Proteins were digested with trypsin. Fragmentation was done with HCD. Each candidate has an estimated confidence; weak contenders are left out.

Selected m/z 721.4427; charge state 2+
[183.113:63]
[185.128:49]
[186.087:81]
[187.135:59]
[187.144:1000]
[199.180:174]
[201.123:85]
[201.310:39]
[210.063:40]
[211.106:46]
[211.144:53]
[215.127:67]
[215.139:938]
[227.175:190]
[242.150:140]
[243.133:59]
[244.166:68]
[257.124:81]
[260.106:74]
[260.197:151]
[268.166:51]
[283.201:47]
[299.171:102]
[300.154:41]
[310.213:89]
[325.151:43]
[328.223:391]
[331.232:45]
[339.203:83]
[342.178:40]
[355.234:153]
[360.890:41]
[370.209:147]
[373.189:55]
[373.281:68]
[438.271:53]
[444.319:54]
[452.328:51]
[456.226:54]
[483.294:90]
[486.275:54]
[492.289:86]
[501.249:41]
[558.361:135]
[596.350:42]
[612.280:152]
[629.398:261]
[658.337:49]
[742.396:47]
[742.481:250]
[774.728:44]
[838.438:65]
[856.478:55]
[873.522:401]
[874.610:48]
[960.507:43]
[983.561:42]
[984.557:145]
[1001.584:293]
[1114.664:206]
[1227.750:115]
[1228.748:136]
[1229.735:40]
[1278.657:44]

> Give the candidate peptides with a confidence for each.
1) TILLQMIANAIIK - 99%

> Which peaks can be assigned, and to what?
185.128 is int IA, 186.087 is int AN, 187.144 is a(2)+, 199.180 is int IL-CO, 215.139 is b(2)+, 227.175 is int IL, 242.150 is int LQ, 257.124 is int ANA, 260.106 is int QM, 260.197 is y(2)+, 299.171 is int IAN, 310.213 is b(3)-H2O+, 328.223 is b(3)+, 355.234 is int LLQ, 370.209 is int IANA, 373.189 is int LQM, 373.281 is y(3)+, 444.319 is y(4)+, 486.275 is int LLQM, 558.361 is y(5)+, 629.398 is y(6)+, 742.481 is y(7)+, 873.522 is y(8)+, 984.557 is y(9)-NH3+, 1001.584 is y(9)+, 1114.664 is y(10)+, 1227.750 is y(11)+, 1228.748 is y(11)+ iso1

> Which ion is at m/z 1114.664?
That's y(10)+ at m/z 1114.664, in other words the last 10 residues (LQMIANAIIK), charge 1+.

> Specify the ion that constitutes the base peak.
Peak m/z 187.144 -> a(2)+: the first 2 residues (TI), charge 1+, minus CO.

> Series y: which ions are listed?
y2, y3, y4, y5, y6, y7, y8, y9, y10 and y11.

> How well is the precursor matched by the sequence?
The calculated m/z comes out at 721.4442, for an error of -2.1 ppm.